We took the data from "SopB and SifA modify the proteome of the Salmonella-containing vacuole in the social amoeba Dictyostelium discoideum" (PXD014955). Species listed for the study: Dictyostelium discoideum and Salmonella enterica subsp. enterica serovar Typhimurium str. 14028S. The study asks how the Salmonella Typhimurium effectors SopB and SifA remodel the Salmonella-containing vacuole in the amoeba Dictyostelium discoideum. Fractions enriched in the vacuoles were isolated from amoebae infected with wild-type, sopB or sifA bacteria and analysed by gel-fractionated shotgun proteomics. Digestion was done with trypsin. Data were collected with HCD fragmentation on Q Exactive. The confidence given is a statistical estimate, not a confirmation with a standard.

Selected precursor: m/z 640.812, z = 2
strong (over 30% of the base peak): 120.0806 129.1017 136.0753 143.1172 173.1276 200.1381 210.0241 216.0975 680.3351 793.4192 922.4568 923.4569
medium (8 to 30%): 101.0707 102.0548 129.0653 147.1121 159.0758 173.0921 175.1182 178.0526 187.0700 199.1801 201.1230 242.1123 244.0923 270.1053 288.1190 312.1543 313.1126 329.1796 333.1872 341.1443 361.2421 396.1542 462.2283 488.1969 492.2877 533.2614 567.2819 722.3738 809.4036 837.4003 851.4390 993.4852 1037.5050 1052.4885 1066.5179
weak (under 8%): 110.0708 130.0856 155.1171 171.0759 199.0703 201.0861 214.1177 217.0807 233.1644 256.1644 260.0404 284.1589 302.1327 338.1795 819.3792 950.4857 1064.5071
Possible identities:
1. DATAEIFAQ[Deamidated]SAR (99%)
Mods: deamidation on Q9
Molecular formula: C54H85N15O21
Monoisotopic mass: 1279.6044 Da
Intensity explained: 35%
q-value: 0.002
Protein: Talin-A (talA, P0CE95)
Protein's organism: Dictyostelium discoideum
Neutral mass: 1279.609 Da
Fragment matches:
175.12 y1
333.19 y3
462.23 y4
533.26 y5
680.34 y6
793.42 y7
922.46 y8
993.49 y9
187.07 b2
288.12 b3
488.20 b5
819.38 b8
270.11 b3-H2O
341.14 b4-H2O
159.08 a2
302.13 internal TAE
102.05 Imm-E
120.08 Imm-F